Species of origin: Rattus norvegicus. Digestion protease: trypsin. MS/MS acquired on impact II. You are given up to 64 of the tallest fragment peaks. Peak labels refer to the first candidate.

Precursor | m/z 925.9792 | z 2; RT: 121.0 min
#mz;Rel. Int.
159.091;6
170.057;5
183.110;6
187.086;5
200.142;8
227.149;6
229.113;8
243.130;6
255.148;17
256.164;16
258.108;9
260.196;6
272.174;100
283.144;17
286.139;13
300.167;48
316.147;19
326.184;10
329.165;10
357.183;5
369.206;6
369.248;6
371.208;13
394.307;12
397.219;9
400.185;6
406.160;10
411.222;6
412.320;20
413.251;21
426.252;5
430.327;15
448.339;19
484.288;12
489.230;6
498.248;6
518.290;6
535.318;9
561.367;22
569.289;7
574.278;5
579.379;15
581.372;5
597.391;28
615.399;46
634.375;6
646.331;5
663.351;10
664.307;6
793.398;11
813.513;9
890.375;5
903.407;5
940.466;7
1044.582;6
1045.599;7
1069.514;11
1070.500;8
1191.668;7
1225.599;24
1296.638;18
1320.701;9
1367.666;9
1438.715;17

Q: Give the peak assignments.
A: [(260.196, "y2 +LK"), (535.318, "y4 +QF"), (793.398, "y6 +EE"), (940.466, "y7 +F"), (1069.514, "y8 +E"), (1225.599, "y10 +GV"), (1296.638, "y11 +A"), (1367.666, "y12 +A"), (1438.715, "y13 +A"), (300.167, "b2 +WL"), (413.251, "b3 +L"), (484.288, "b4 +A"), (518.290, "y4-NH3"), (272.174, "a2"), (256.164, "LAA internal"), (286.139, "GVE internal"), (369.248, "LLAA internal"), (406.160, "EFE internal"), (159.091, "imm W")]

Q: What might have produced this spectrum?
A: {"WLLAAAGVEFEEQFLK": "secure, 99%"}

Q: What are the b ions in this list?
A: b2, b3 and b4.

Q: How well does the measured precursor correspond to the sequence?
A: Using the theoretical m/z of 925.9880, one obtains an error of -9.5 ppm.

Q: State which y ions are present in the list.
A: y2, y4, y6, y7, y8, y10, y11, y12 and y13.

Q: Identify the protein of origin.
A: Glutathione S-transferase alpha-3 (Gsta3, P04904), residues 21 to 36.